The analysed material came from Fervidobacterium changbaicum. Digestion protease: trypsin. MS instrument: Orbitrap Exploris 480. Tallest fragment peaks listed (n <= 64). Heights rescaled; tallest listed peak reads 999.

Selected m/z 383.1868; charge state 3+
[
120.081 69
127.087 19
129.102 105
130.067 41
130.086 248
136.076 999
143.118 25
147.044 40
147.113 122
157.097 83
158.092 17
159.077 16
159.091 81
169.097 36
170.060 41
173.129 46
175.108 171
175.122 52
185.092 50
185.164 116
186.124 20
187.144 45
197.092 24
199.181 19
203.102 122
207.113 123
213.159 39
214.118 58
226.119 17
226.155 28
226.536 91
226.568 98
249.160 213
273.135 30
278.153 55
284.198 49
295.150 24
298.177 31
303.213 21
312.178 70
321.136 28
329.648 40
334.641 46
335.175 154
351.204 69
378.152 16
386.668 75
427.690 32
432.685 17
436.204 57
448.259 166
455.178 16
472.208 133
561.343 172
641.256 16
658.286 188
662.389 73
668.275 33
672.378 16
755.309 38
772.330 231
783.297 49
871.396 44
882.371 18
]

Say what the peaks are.
y2 +HR (312.178); y3 +C(cam) (472.208); y4 +W (658.286); y4++ (329.648); y5 +N (772.330); y5++ (386.668); y6 +V (871.396); y6++ (436.204); y1-NH3 (158.092); y2-NH3 (295.150); y3-NH3 (455.178); y4-NH3 (641.256); y4-NH3++ (321.136); y5-NH3 (755.309); y5-NH3++ (378.152); y6-NH3++ (427.690); a2 (249.160); internal IV-CO (185.164); internal VN-CO (186.124); internal IV (213.159); internal VN (214.118); imm(Y) (136.076); imm(W) (159.091)

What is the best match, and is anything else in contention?
YIVNWC(cam)HR [0.99]
Another precursor seems to contribute: TTILGMK, charge 2, m/z 382.22; its peaks: y1 (147.113); b2 (203.102); y2 (278.153); y3 (335.175); y4 (448.259); y5 (561.343); y6 (662.389)